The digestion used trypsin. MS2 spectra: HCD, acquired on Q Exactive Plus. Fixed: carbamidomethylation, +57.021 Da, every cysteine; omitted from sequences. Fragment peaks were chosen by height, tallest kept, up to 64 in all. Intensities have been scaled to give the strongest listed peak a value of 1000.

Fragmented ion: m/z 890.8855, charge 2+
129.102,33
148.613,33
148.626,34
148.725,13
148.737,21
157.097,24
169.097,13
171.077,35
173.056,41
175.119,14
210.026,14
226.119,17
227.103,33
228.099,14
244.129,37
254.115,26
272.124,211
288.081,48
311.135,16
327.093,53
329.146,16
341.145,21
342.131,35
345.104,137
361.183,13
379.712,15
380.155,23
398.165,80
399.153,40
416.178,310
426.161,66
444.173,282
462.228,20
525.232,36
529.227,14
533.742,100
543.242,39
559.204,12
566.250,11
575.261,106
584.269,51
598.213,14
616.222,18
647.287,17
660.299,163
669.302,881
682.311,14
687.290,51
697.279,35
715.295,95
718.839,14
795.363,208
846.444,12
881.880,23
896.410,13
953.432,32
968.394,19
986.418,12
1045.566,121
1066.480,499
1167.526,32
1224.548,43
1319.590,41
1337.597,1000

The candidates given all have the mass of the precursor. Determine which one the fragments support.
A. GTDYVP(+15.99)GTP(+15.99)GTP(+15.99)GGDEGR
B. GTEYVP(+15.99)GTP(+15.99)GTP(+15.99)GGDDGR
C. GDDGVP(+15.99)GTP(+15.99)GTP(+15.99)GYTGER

Which one? C, GDDGVP(+15.99)GTP(+15.99)GTP(+15.99)GYTGER. How many b and y ions match? 2 for A, 2 for B and 20 for C.

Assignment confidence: probable
Assigned peaks: 129.102 -> int(GV-CO) | 157.097 -> int(GV) | 171.077 -> int(P(+15.99)G) | 173.056 -> b(2) | 175.119 -> y(1) | 272.124 -> int(DGV) | 288.081 -> b(3) | 327.093 -> b(4)-H2O | 329.146 -> int(GTP(+15.99)G) | 345.104 -> b(4) | 361.183 -> y(3) | 416.178 -> a(5) | 426.161 -> b(5)-H2O | 444.173 -> b(5) | 462.228 -> y(4) | 525.232 -> y(10)-NH3 2+ | 533.742 -> y(10) 2+ | 543.242 -> int(P(+15.99)GTP(+15.99)GT) | 575.261 -> y(11)-H2O 2+ | 584.269 -> y(11) 2+ | 660.299 -> y(13)-H2O 2+ | 669.302 -> y(13) 2+ | 682.311 -> y(6) | 687.290 -> a(8) | 697.279 -> b(8)-H2O | 715.295 -> b(8) | 718.839 -> y(14) 2+ | 795.363 -> y(7) | 881.880 -> parent-H2O 2+ | 896.410 -> y(8) | 953.432 -> y(9) | 968.394 -> b(11)-H2O | 1066.480 -> y(10) | 1167.526 -> y(11) | 1224.548 -> y(12) | 1319.590 -> y(13)-H2O | 1337.597 -> y(13)